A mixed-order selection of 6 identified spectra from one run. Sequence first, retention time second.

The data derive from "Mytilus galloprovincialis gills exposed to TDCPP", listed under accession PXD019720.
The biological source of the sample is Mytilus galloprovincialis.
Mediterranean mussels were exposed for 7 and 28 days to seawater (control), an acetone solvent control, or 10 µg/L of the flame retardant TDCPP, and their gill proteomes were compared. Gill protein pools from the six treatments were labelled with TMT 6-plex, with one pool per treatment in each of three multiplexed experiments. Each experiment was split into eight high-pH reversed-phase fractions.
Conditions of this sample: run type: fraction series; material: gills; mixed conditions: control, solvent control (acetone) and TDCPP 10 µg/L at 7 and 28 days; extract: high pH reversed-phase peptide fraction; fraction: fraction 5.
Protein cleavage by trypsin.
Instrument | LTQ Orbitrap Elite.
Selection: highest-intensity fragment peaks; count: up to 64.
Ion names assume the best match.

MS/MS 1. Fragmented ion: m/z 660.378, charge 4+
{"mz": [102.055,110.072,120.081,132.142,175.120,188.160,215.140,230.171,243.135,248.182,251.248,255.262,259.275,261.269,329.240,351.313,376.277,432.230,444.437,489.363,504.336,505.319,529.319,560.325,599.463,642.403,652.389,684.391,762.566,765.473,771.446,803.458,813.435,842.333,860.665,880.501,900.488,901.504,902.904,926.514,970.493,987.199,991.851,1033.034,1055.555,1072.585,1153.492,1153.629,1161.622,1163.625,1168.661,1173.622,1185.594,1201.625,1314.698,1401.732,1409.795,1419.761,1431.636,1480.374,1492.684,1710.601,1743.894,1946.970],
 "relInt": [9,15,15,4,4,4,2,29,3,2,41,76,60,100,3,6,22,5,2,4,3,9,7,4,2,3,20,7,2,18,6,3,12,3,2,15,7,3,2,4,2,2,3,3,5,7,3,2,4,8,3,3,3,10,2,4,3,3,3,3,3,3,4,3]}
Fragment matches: immonium E = 102.055 | immonium F = 120.081 | whole tag = 230.171 | b(1) = 329.240 | y(1) = 376.277 | y(2) = 505.319 | SK(tmt)D internal = 560.325 | y(3) = 652.389 | b(4)-NH3 = 684.391 | y(4) = 765.473 | b(5)-NH3 = 813.435 | y(5) = 880.501 | b(6)-NH3 = 926.514 | b(7)-NH3 = 1055.555 | b(7) = 1072.585 | b(8) = 1201.625 | b(10) = 1401.732
Best hit: (tmt)-VTRDELEELSK(tmt)DLFEK(tmt)
Confidence in the match: 99%
Alternatives: n/a
Probable second peptide in the scan: (tmt)-LADLEEFISGPNHANITQVADR, 4+, precursor 660.60. Ions: y(1) = 175.120 | b(3) = 529.319 | b(4) = 642.403 | b(5) = 771.446 | b(6) = 900.488
Retention time: 180.3 min

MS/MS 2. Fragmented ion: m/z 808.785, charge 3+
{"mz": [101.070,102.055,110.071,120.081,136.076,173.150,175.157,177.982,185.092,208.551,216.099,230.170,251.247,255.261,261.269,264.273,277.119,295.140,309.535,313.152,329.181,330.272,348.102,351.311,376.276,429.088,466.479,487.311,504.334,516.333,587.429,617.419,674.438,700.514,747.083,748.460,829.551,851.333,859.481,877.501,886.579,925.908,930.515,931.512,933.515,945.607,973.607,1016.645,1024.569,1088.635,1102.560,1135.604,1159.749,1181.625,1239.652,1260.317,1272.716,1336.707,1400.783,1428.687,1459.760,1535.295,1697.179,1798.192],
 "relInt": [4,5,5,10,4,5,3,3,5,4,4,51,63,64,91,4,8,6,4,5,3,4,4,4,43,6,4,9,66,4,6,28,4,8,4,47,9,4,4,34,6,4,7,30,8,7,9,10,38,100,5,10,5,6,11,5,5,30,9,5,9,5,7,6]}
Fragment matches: immonium Q = 101.070 | immonium E = 102.055 | immonium F = 120.081 | PS internal = 185.092 | SQ internal = 216.099 | whole tag = 230.170 | FE internal = 277.119 | PSQ-H2O internal = 295.140 | PSQ internal = 313.152 | y(1) = 376.276 | b(5)++ = 487.311 | y(2) = 504.334 | b(1) = 587.429 | y(3) = 617.419 | b(2) = 700.514 | y(4) = 748.460 | b(3) = 829.551 | y(5) = 877.501 | b(4) = 886.579 | a(5) = 945.607 | b(5) = 973.607 | y(6) = 1024.569 | b(6) = 1088.635 | y(7)-NH3 = 1135.604 | y(8) = 1239.652 | b(8) = 1272.716 | y(9) = 1336.707 | b(9) = 1400.783
Best hit: (tmt)-K(tmt)LEGSDPSQFEMIQK(tmt)
Confidence in the match: 99%
Alternatives: n/a
Retention time: 126.7 min

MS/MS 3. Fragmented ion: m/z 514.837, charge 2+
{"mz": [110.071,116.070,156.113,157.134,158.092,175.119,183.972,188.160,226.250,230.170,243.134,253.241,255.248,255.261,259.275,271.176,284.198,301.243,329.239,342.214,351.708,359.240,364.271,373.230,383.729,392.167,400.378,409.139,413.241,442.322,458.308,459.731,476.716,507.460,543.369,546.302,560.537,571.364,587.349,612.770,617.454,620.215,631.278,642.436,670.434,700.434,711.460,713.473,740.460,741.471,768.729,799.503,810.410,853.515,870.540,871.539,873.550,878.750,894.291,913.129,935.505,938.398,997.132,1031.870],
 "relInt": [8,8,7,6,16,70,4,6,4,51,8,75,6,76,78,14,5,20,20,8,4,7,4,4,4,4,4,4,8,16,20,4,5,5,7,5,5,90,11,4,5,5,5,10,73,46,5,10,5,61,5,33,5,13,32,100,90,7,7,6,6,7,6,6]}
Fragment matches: y(1)-NH3 = 158.092 | y(1) = 175.119 | whole tag = 230.170 | y(2)-NH3 = 271.176 | VAI internal = 284.198 | a(1) = 301.243 | b(1) = 329.239 | y(3)-NH3 = 342.214 | y(3) = 359.240 | LEVA internal = 413.241 | b(2) = 442.322 | y(4) = 458.308 | a(3) = 543.369 | b(3) = 571.364 | y(5) = 587.349 | a(4) = 642.436 | b(4) = 670.434 | y(6) = 700.434 | a(5) = 713.473 | b(5) = 741.471
Best hit: (tmt)-VLEVAIR
Confidence in the match: 98%
Alternatives: n/a
Retention time: 113.6 min

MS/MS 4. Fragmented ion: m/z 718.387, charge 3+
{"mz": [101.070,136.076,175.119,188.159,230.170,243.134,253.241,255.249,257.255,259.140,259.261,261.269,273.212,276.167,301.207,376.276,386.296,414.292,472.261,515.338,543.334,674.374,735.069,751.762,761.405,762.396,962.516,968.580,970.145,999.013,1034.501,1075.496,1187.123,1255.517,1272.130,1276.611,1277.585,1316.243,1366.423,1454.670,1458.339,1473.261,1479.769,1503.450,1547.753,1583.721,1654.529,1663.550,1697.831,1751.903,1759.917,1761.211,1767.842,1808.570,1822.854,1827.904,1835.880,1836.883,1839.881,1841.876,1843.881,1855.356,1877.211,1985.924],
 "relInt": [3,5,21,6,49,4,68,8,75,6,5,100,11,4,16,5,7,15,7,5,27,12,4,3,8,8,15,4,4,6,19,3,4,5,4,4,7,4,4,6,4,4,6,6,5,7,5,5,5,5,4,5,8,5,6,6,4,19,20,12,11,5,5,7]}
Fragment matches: y(1) = 175.119 | whole tag = 230.170 | y(2)-NH3 = 259.140 | a(1) = 273.212 | y(2) = 276.167 | b(1) = 301.207 | a(2) = 386.296 | b(2) = 414.292 | a(3) = 515.338 | b(3) = 543.334 | b(4) = 674.374 | b(5) = 761.405 | y(6) = 762.396 | b(8) = 1034.501 | y(11) = 1479.769
Best hit: (tmt)-ALEMSTGDK(tmt)NC(cam)LVTR
Confidence in the match: 99%
Alternatives: n/a
Retention time: 103.4 min

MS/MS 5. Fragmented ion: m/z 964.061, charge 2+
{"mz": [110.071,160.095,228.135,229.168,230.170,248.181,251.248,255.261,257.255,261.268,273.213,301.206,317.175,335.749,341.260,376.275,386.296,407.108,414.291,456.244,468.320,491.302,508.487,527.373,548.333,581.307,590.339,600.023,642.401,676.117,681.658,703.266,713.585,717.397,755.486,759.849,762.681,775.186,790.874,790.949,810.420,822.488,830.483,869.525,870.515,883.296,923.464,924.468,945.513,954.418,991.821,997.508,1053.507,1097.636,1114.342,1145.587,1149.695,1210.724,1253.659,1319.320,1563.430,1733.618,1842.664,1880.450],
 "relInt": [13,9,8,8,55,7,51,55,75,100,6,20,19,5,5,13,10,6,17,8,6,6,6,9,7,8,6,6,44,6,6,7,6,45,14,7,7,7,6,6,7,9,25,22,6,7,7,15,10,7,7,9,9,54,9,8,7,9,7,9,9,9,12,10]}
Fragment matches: whole tag = 230.170 | a(1) = 273.213 | b(1) = 301.206 | y(1) = 376.275 | a(2) = 386.296 | b(2) = 414.291 | LDLN internal = 456.244 | y(2) = 491.302 | b(3) = 527.373 | b(4) = 642.401 | y(4) = 717.397 | b(5) = 755.486 | y(5) = 830.483 | b(6) = 869.525 | y(6) = 945.513 | b(8) = 1097.636 | b(9) = 1210.724
Best hit: (tmt)-ALLDLNIDLPEDK(tmt)
Confidence in the match: 99%
Alternatives: n/a
Retention time: 189.9 min

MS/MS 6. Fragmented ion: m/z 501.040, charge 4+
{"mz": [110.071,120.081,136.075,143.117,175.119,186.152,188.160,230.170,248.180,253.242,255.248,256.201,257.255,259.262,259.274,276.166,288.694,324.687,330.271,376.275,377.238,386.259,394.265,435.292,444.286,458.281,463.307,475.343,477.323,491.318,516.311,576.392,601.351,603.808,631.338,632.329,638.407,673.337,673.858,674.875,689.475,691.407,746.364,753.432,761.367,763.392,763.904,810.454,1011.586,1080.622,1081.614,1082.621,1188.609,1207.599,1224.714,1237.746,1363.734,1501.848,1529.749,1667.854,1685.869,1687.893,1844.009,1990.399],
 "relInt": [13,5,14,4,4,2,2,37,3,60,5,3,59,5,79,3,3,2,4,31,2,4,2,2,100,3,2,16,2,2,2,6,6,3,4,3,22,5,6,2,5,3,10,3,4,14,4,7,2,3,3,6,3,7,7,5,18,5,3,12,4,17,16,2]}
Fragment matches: immonium F = 120.081 | immonium Y = 136.075 | whole tag = 230.170 | b(3)++ = 324.687 | y(1) = 376.275 | b(1) = 377.238 | y(2) = 475.343 | b(2)-NH3 = 516.311 | DAK(tmt)G internal = 601.351 | b(3)-NH3 = 631.338 | y(3) = 638.407 | b(8)-NH3++ = 673.858 | b(4)-NH3 = 746.364 | y(4) = 753.432 | b(4) = 763.392 | b(9)++ = 763.904 | y(5) = 810.454 | b(8) = 1363.734
Best hit: (tmt)-FRDDAK(tmt)GDYVK(tmt)
Confidence in the match: 99%
Alternatives: n/a
Retention time: 80.3 min